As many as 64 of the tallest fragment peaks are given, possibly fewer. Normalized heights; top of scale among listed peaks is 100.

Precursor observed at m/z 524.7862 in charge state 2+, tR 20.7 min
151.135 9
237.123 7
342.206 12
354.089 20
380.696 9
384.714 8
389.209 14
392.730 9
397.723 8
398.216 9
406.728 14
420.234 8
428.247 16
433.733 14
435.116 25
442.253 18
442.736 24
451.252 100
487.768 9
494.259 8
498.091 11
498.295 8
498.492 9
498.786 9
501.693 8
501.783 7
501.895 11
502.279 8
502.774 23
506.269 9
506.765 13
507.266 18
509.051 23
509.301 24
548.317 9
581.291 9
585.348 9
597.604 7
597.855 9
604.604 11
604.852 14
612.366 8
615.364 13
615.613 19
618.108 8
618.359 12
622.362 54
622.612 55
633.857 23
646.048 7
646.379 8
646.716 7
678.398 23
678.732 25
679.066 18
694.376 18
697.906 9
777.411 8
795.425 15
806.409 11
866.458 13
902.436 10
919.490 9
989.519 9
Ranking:
1) RRNGNLTAF - 90%
Modified residues: none
Formula: C44H73N17O13
Calculated mass: 1047.5574 Da
Precursor mass error: +0.4 ppm
Explained intensity: 23%
Bond coverage: 3 of 8
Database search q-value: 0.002
Protein's organism: Homo sapiens
Order taken from the database: R1-N5, L6-T7
Assigned peaks:
451.252 → y(4)
442.253 → b(8)^2
694.376 → b(6)-NH3
795.425 → b(7)-NH3
433.733 → b(8)-NH3^2
406.728 → b(7)^2
866.458 → b(8)-NH3
398.216 → b(7)-NH3^2
581.291 → b(5)-NH3
397.723 → b(7)-H2O^2
237.123 → y(2)

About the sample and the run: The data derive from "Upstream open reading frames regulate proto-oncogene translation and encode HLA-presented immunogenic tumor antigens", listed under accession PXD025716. The sample under study is from Homo sapiens. Sample details: material: CD34-enriched hematopoietic progenitor cells from mobilized blood; clinical group: benign (no hematological malignancy); extract: HLA class I peptides (W6/32 immunoaffinity); method: nano-LC-MS/MS, Orbitrap Fusion Lumos, CID, positive. The experiment did not involve protease digestion of the sample. The fragments were produced by CID.